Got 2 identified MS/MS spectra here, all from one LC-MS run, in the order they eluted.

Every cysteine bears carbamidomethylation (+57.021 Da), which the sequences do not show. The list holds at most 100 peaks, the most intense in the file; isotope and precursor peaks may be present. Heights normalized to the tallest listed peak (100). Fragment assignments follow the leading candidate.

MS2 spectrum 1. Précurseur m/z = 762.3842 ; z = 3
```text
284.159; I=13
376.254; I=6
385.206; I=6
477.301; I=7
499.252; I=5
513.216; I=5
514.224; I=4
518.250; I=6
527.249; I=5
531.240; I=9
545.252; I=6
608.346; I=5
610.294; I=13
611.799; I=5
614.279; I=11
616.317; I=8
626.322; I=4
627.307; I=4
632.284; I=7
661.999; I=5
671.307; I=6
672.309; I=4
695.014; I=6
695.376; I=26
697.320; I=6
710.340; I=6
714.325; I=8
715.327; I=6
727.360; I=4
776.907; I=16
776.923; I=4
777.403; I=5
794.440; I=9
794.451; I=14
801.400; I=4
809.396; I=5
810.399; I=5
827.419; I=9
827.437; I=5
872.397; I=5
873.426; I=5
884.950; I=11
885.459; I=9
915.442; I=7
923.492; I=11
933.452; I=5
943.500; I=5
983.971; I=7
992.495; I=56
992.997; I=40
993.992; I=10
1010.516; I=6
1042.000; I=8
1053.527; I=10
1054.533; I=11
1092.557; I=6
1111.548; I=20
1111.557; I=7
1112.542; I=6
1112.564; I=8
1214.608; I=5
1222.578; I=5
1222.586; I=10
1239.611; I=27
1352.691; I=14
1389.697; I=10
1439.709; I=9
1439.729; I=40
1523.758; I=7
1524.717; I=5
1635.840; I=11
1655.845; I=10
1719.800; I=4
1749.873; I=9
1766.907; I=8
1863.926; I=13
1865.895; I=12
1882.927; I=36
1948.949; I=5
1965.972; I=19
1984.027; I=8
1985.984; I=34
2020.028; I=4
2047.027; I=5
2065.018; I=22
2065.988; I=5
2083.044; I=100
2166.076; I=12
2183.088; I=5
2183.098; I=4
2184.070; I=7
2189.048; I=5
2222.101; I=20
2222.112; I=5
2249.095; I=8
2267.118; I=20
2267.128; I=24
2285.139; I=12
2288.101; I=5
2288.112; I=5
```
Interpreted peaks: b3-H2O = 284.159, y3 = 376.254, b4-H2O = 385.206, y4 = 477.301, b5 = 518.250, y5 = 608.346, y11-NH3++ = 611.799, b6-H2O = 614.279, b6 = 632.284, y18+++ = 661.999, y19+++ = 695.014, y6 = 695.376, y14++ = 776.907, y14++ M+1 = 777.403, y7 = 794.440, y15++ = 827.437, b9-H2O = 915.442, y8 = 923.492, b9 = 933.452, y18-NH3++ = 983.971, y18++ = 992.495, y18++ M+1 = 992.997, y9 = 1054.533, y20++ = 1092.557, y10 = 1111.548, y10 M+1 = 1112.542, b12-NH3 = 1214.608, y11-NH3 = 1222.578, y11 = 1239.611, y12 = 1352.691, y13 = 1439.729, y15-H2O = 1635.840, y16-H2O = 1749.873, y17-NH3 = 1865.895, y17 = 1882.927, y18-H2O = 1965.972, y19-H2O = 2065.018, y19-NH3 = 2065.988, y19 = 2083.044, y20-H2O = 2166.076, p = 2285.139
Best candidate: TTVTDNTLSLQGMEVSMTTKK (prob. 99%)
Observed mass: 2284.131 Da; Order not fixed by the main ion series: T19-K21

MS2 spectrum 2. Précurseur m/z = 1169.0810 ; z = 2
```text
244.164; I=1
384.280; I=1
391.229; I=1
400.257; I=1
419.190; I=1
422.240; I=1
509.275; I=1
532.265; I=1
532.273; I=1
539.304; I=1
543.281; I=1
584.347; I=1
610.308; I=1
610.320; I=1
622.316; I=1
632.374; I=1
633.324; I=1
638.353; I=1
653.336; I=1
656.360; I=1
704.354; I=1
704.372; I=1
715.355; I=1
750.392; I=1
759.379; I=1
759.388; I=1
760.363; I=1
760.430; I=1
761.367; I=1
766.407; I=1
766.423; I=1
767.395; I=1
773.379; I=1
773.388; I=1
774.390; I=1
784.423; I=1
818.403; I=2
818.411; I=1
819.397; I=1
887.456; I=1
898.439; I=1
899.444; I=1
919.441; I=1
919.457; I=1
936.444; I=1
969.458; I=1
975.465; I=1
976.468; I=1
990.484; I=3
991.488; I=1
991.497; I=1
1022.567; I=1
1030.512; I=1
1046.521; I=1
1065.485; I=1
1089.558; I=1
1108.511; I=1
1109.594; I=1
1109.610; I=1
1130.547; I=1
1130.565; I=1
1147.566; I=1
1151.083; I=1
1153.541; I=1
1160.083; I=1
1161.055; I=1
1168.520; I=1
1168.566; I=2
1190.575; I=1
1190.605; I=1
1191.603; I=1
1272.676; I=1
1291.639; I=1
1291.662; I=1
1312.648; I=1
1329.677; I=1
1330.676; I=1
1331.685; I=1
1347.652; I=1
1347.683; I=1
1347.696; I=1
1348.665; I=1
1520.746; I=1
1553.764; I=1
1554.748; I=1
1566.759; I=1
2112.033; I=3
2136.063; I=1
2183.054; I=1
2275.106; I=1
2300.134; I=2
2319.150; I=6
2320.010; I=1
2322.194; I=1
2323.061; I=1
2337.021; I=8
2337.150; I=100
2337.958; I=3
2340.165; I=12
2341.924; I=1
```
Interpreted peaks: y3 = 419.190, y4 = 532.273, b5 = 543.281, y5 = 633.324, b6-H2O = 638.353, b6 = 656.360, y6 = 704.354, b7-H2O = 766.407, b7-NH3 = 767.395, b7 = 784.423, y8 = 818.403, y9 = 919.441, y10 = 990.484, y10 M+1 = 991.488, b9 = 1046.521, y11 = 1089.558, b10-NH3 = 1130.547, b10 = 1147.566, p-H2O++ = 1160.083, y12 = 1190.605, y13 = 1291.639, b12-H2O = 1329.677, b12-NH3 = 1330.676, b12-NH3 M+1 = 1331.685, b12 = 1347.683, y15 = 1553.764, p = 2337.150
Best candidate: LSNLDLQDFTTVATGGATLDER (prob. 90%)
Observed mass: 2336.147 Da; Order not fixed by the main ion series: L1-D5, D8-F9, D20-R22
Likely interfering peptide: GPAPVSTYYEYSYVQQIFPK [z=2] - y2 = 244.164, b5 = 422.240, b6 = 509.275, b7 = 610.320, y5 = 632.374, b8 = 773.388, b9 = 936.444, y8 = 1022.567, b10 = 1065.485, y9 = 1109.594, y17 = 2112.033

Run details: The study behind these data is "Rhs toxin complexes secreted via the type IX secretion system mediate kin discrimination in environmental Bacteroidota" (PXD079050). The sample was taken from Chryseobacterium nematophagum. Conditions of this sample: material: culture supernatant (secreted proteins); genotype: wild type; time: overnight culture; extract: TCA precipitation. Cleaved with trypsin. The mass spectrometer was timsTOF HT.